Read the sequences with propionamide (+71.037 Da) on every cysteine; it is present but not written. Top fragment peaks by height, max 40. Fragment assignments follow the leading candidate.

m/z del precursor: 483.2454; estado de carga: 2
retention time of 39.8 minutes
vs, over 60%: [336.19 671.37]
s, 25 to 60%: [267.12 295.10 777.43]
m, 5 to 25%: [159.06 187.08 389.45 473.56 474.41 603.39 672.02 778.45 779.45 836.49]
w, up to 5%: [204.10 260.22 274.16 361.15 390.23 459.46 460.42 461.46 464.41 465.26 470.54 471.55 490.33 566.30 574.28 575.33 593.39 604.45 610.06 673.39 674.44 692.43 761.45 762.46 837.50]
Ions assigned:
267.12: a2
274.16: y2
295.10: b2
336.19: y6^2+
474.41: precursor-18^2+
574.28: y5
575.33: y5 isotope
671.37: y6
Shortlist: {"FFPGNEVR": 0.90}
PTMs: none
Calculated mass: 964.4767 Da
Error: -0.4 ppm
Share of listed intensity explained: 61%
Cleavages seen: 3 of 7
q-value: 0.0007
Protein match: Glutamine--tRNA ligase (glnS, Q188C8)
Taxon: Clostridioides difficile

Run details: The biological material was derived from Clostridioides difficile 630. The digestion used trypsin. Instrument: LTQ Orbitrap Velos; fragmentation: CID. Low-resolution MS/MS; allow 0.5 m/z on fragment masses.